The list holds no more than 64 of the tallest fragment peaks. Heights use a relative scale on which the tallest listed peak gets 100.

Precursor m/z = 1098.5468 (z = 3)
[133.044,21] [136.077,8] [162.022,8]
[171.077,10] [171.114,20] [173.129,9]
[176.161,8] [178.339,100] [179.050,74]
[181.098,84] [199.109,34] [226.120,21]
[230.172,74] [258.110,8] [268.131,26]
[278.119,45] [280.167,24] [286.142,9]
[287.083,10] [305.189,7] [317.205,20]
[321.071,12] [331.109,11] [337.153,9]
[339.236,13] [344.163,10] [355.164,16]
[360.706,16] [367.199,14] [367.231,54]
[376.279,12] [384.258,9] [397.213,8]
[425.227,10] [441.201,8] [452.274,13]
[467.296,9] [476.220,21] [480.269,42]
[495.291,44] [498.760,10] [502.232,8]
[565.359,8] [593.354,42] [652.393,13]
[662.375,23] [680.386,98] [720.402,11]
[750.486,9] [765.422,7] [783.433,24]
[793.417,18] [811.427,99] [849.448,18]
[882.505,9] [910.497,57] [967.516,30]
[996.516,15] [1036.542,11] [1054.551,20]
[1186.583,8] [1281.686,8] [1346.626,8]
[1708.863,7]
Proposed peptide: (+229.16)-HQPQEFPTYVEPTNDEIC(+57.02)EAFRK(+229.16) (prob. 90%)
PTMs: a TMT 6/10/11-plex tag on the N-terminus, carbamidomethylation on C18 and a TMT 6/10/11-plex tag on K23
Precursor mass error: -1.3 ppm
Intensity explained: 22%
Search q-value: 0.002
Measured neutral mass: 3292.619 Da
Peak identities:
- whole tag, 230.172
- b1, 367.231
- b2, 495.291
- immonium C(cam), 133.044
- b5, 849.448
- b4^2, 360.706
- b6, 996.516
- a1, 339.236
- y1, 376.279
- b4, 720.402
- b5^2, 425.227
- b6^2, 498.760
- a2, 467.296
- y4, 750.486
- y8, 1281.686
- immonium Y, 136.077
- y12, 1708.863

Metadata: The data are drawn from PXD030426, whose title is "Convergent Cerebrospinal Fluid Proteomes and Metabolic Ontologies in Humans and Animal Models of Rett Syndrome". Organisms in this study: Homo sapiens and Rattus norvegicus. The study compares proteomes of wild type and Mecp2 knockout rat cortex, hippocampus and cerebrospinal fluid at postnatal day 25, cerebrospinal fluid of Rett syndrome patients before and after recombinant IGF-1 treatment, and LUHMES neurons carrying Mecp2 knockout or disease-associated point mutations. Tissue and cell samples were TMT-labelled; cerebrospinal fluid was measured label-free. Only two TMT pooled runs are deposited here. The proteins had been digested by trypsin. Data were collected with HCD fragmentation on Orbitrap Fusion Lumos.